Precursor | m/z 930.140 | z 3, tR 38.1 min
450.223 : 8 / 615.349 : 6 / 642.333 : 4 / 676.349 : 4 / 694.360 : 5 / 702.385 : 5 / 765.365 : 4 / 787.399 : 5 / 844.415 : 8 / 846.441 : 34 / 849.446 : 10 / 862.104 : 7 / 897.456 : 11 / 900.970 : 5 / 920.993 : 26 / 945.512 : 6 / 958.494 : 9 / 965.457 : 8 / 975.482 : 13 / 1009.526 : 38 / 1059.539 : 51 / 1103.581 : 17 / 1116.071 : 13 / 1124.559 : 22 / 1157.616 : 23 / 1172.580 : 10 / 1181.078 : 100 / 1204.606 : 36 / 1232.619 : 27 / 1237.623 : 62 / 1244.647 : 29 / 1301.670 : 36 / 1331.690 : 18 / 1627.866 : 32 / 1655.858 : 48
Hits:
* SVQINETTDLNELVEKEPWLSSEK, 0.99
Modified residues: none
Chemical formula: C121H194N30O45
Monoisotopic mass: 2787.3814 Da
Backbone bonds with an ion: 13 of 23
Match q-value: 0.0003
Measured neutral mass: 2787.398 Da
Residues whose order the peaks leave open: S1-V2, N5-E6, L10-N11, E12-L13, P18-L20, S21-K24
Fragment annotation:
| m/z | ion |
|---|---|
| 1181.08 | y20^2 |
| 1237.62 | y21^2 |
| 1059.54 | y18^2 |
| 1204.61 | b21-H2O^2 |
| 1301.67 | y22^2 |
| 846.44 | y7 |
| 1232.62 | y10 |
| 1331.69 | y11 |
| 1103.58 | y9 |
| 975.48 | y8 |
| 1172.58 | y20-NH3^2 |
| 958.49 | y16^2 |
| 450.22 | y4 |
| 900.97 | y15^2 |
| 787.40 | y13^2 |

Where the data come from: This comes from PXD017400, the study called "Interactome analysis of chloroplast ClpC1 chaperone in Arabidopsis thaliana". Sample source (organism): Arabidopsis thaliana. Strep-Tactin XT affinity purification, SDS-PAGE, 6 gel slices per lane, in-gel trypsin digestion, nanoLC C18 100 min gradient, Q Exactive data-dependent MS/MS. The digesting enzyme was trypsin. For these measurements the instrument was Q Exactive.